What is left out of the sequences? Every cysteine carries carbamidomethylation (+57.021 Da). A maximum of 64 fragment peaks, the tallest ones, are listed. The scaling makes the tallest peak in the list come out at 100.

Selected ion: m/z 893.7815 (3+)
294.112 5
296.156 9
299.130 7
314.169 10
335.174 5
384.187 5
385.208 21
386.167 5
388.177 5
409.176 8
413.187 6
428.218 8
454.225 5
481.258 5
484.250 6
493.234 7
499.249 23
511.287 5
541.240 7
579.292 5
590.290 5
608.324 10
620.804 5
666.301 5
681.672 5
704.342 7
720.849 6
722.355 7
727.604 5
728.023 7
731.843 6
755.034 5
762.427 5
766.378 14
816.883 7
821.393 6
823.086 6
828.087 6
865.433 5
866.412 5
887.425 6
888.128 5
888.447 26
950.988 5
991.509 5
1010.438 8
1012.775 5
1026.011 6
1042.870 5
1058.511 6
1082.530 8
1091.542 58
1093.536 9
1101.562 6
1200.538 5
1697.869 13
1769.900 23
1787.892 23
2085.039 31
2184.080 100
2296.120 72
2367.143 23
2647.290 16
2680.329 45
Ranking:
1) QALANPWEAFLEAHPVGSTVEGEVK	0.90
Modifications: none; Precursor mass error: -4.2 ppm; Intensity explained: 30%; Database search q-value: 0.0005; Protein: 30S ribosomal protein S1 (CCNA_03702, A0A0H3CCW5); Position in protein: 358-382; Protein's organism: Caulobacter vibrioides; Precursor neutral mass: 2678.323 Da
Fragment annotation: b3-NH3 = 296.156; internal LEA = 314.169; y20-H2O++ = 1082.530; y20++ = 1091.542; y11 = 1101.562; y17 = 1769.900; y19 = 2085.039; y21 = 2296.120; y22 = 2367.143

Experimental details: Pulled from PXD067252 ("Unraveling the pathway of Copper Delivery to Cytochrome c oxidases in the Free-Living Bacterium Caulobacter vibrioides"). Derived from Caulobacter vibrioides NA1000. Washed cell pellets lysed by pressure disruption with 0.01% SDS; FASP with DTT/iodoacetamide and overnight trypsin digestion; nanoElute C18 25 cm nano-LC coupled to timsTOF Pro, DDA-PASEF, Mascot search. Cleavage enzyme: trypsin. Acquired on timsTOF Pro.